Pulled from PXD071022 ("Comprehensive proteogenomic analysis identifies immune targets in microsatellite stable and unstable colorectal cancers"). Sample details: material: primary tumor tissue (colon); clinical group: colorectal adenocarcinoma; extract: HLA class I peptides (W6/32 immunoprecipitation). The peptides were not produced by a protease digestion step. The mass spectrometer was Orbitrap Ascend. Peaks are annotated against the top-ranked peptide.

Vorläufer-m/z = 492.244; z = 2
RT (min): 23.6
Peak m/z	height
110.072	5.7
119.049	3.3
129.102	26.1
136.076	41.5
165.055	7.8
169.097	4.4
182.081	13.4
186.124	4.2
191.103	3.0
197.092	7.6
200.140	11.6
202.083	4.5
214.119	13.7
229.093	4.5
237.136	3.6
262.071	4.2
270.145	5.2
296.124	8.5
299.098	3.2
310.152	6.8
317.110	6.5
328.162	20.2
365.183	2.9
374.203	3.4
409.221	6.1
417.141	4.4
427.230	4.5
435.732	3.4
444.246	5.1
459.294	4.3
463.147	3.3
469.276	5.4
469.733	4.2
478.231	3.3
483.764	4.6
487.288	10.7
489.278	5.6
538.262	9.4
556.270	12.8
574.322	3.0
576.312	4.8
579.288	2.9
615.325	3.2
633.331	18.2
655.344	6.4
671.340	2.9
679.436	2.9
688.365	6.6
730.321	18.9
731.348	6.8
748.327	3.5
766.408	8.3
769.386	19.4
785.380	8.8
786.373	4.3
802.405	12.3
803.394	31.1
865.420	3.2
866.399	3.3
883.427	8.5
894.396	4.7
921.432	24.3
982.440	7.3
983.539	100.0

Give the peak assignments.
y1+ +Y (182.081), y2+ +N (296.124), b2+ +AK (200.140), b4+ +SS (374.203), b5+ +I (487.288), b6+ +S (574.322), b7+ +N (688.365), b8+ +N (802.405), b3-NH3+ (270.145), b5-H2O+ (469.276), b7-NH3+ (671.340), b8-NH3+ (785.380), a5+ (459.294), immonium Y (136.076)

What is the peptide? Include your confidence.
- AKSSISNNY, 99%

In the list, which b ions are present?
b2, b4, b5, b6, b7 and b8.

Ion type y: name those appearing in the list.
y1 and y2.

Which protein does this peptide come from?
[F-actin]-monooxygenase MICAL2 (MICAL2, O94851), residues 645 to 653.